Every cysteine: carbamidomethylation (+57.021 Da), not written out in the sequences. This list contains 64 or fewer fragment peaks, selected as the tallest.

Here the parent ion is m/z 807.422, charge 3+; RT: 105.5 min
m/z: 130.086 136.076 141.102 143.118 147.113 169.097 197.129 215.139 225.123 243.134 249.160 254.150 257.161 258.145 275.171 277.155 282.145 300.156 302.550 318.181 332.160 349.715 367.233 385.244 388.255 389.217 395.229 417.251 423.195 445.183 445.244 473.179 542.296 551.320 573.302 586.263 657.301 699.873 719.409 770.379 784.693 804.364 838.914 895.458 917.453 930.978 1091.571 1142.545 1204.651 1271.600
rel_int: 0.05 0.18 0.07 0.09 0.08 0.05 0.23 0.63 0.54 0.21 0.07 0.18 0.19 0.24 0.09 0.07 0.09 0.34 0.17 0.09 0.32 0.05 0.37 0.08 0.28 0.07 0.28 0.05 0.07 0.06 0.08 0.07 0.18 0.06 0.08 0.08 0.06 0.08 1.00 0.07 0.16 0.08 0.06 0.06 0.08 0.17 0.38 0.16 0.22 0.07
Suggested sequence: ELGLFAIYDGHLGDTVPAYLQK
Certainty: confident
PTMs: none | Explained intensity: 79% | Cleavages seen: 13 of 21 | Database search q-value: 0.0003 | Organism: Cajanus cajan | Order taken from the database: E1-L2, L4-F5, Y8-D9, G10-H11, G13-V16, P17-A18
Peak identities: {"719.409": "y6", "215.139": "a2", "225.123": "b2-18", "1091.571": "y10", "300.156": "b3", "332.160": "internal PAY", "395.229": "b4-18", "388.255": "y3", "258.145": "y2-17", "197.129": "internal VP", "1204.651": "y11", "243.134": "b2", "257.161": "y2-18", "136.076": "imm Y", "542.296": "b5-18", "930.978": "y17^2+", "275.171": "y2", "318.181": "internal GLF", "282.145": "b3-18", "573.302": "internal PAYLQ", "147.113": "y1", "699.873": "y13^2+", "445.244": "internal PAYL", "141.102": "internal PA-28", "249.160": "internal IY-28", "473.179": "internal YDGH", "423.195": "internal DGHL", "389.217": "internal GLFA", "277.155": "internal IY", "895.458": "y16^2+", "551.320": "y4", "838.914": "y15^2+", "130.086": "y1-17", "169.097": "internal PA"}

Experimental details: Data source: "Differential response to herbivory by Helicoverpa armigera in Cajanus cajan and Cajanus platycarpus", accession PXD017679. The specimen is from Cajanus cajan. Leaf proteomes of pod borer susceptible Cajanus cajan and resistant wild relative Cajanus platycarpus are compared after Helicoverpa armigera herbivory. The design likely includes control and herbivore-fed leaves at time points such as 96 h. Cleavage enzyme: trypsin. Instrument for these spectra: Q Exactive HF.